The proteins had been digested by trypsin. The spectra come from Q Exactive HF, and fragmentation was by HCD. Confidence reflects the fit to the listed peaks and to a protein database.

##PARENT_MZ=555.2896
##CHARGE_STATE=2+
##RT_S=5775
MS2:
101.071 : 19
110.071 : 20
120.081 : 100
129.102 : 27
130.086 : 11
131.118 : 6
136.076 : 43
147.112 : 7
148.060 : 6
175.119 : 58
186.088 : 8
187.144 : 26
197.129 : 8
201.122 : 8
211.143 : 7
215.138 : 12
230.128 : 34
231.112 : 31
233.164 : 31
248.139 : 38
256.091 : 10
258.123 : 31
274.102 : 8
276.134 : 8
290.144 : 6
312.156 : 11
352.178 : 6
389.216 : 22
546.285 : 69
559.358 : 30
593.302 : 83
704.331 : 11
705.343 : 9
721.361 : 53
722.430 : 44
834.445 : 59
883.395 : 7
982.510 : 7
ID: QFLQGFVDR, 0.99
Molecular formula: C51H76N14O14 | Share of listed intensity explained: 59% | Bonds covered: 6 of 8 | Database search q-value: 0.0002 | Observed mass: 1108.565 Da | Residues whose order the peaks leave open: Q1-F2, G5-F6
What each peak is: a1 101.071, imm F 120.081, y1 175.119, int. QG 186.088, a2 248.139, b2-H2O 258.123, b2 276.134, y2 290.144, y6-H2O^2+ 352.178, b3 389.216, p-H2O^2+ 546.285, y5 593.302, b6-NH3 704.331, b6 721.361, y7 834.445